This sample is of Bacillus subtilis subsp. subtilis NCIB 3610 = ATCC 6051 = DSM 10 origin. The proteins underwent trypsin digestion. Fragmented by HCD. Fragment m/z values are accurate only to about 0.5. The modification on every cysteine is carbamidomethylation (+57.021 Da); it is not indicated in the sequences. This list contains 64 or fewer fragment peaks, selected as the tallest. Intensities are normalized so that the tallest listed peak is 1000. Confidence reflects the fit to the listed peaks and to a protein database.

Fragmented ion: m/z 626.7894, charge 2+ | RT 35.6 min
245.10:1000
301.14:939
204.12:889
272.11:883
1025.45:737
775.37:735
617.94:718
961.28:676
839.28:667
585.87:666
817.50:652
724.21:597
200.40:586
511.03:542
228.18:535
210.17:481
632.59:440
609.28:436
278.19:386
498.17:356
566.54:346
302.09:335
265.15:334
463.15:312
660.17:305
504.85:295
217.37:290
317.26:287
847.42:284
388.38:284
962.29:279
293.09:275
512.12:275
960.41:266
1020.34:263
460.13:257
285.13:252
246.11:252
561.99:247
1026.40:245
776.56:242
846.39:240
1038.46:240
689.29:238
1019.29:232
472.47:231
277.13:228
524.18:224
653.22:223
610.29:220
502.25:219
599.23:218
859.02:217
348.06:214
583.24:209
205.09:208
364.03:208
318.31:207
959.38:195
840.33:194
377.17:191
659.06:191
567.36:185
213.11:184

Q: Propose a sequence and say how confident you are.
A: QVWDAEM[Oxidation]VMK, fairly high; else QVWDAEMVM[Oxidation]K, very low

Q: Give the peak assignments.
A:
1025.45 y8
617.94 p-H2O^2+
839.28 y7
724.21 y6
228.18 b2
210.17 b2-H2O
278.19 y2
1026.40 y8 iso1
524.18 y4
653.22 y5
583.24 b5-NH3
840.33 y7 iso1
377.17 y3

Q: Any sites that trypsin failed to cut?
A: Zero.

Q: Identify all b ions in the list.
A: b2.